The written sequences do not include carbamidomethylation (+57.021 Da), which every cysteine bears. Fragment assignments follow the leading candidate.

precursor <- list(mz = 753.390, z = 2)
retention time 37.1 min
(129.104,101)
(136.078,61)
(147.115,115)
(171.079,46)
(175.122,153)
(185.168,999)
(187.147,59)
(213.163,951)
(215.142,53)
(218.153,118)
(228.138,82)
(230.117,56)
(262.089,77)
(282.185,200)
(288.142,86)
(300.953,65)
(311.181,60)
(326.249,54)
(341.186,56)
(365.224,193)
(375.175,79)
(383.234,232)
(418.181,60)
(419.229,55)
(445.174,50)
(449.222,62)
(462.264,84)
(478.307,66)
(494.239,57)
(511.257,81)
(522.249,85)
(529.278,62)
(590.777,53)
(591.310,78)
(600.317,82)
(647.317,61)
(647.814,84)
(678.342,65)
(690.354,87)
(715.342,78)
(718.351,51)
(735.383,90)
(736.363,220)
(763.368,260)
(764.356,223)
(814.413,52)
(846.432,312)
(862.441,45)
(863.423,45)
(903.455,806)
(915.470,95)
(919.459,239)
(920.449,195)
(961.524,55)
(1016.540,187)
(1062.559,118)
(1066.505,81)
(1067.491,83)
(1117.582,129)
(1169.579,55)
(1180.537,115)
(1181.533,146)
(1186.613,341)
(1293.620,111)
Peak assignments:
147.115 y1
218.153 y2
419.229 y4
591.310 y6
763.368 y8
862.441 y9
919.459 y10
1066.505 y11
1180.537 y12
590.777 y12++
1293.620 y13
647.317 y13++
213.163 b2
326.249 b3
915.470 b9
129.104 y1-H2O
185.168 a2
375.175 INM(+15.99) internal
418.181 NM(+15.99)GV internal
647.814 y13++ isotope
1181.533 y12 isotope
Suggested sequence: IVINM(+15.99)GVGDATSNAK
Match probability: 0.90
Calculated monoisotopic mass: 1504.7555 Da; Intensity explained: 42%; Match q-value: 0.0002; Source protein: Large ribosomal subunit protein uL5 (rplE, A0A1D2KUG4); Location: 34-48; Species: Brochothrix thermosphacta; Residues whose order the peaks leave open: I1-V2, G8-D9, A10-T11, S12-N13

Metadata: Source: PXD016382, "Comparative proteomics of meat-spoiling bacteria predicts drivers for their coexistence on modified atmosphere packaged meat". The sample: material: bacterial cells; medium: meat simulation medium; time: exponential growth phase. Enzymatic digestion was performed using trypsin. Mass spectrometer Q Exactive HF-X, fragmentation HCD.